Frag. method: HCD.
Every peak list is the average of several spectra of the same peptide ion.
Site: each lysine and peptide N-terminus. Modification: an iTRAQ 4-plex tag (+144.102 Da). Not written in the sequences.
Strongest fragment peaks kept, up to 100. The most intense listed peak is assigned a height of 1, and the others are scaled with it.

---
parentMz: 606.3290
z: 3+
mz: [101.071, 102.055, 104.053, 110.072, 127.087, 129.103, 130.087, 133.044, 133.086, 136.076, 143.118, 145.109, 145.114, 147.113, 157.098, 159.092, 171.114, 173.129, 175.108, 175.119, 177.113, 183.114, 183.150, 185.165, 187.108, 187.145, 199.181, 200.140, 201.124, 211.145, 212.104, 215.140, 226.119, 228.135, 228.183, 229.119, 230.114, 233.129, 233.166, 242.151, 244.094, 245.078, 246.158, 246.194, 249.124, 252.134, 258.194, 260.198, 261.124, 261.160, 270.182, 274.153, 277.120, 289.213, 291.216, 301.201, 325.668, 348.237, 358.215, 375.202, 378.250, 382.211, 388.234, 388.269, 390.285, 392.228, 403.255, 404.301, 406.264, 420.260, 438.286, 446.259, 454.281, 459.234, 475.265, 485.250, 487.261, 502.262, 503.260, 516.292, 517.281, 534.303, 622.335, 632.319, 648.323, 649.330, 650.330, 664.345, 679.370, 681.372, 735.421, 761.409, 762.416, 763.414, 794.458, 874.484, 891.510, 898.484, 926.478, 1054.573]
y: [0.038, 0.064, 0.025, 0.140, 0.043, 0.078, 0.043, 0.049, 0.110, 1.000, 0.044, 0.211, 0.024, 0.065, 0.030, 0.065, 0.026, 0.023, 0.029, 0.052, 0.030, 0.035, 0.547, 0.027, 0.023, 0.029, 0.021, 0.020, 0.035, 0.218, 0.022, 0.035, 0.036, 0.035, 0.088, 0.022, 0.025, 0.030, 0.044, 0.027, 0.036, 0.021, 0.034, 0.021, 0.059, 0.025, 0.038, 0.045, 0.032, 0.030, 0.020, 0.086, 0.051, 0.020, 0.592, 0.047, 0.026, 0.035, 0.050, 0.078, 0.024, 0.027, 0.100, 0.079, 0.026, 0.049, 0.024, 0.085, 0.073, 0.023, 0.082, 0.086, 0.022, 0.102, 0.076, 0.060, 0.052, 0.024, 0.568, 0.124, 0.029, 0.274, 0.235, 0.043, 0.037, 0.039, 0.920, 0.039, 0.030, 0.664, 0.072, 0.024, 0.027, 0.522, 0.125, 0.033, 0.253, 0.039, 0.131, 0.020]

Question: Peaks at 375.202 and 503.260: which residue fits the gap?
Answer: The observed gap, 128.058, agrees with the residue mass of glutamine (Q), 128.059.

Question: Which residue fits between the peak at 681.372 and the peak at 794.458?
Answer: Between the peaks lies a gap of 113.086, matching leucine or isoleucine (L/I), for which the residue mass is 113.084.

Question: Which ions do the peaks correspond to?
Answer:
101.071 → imm(Q)
102.055 → imm(E)
136.076 → imm(Y)
145.109 → cleaved tag
183.150 → int. PI-CO
211.145 → int. PI
212.104 → int. TQ-H2O
230.114 → int. TQ
233.129 → int. YP-CO
233.166 → int. FL-CO
244.094 → int. EN
246.158 → a1
249.124 → int. FE-CO
261.124 → int. YP
261.160 → int. FL
274.153 → b1
277.120 → int. FE
291.216 → y1
358.215 → int. PIF
375.202 → b2
388.234 → y2-NH3
446.259 → y6++
475.265 → a3
485.250 → b3-H2O
487.261 → int. PIFE
503.260 → b3
516.292 → y3-H2O
517.281 → y3-NH3
534.303 → y3
622.335 → a4
632.319 → b4-H2O
650.330 → b4
664.345 → y4-NH3
681.372 → y4
735.421 → a5
763.414 → b5
794.458 → y5
874.484 → y6-NH3
891.510 → y6
898.484 → a6
926.478 → b6
1054.573 → y7

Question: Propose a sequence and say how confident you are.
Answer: ETQFLYPIFENK
Reliability: 99%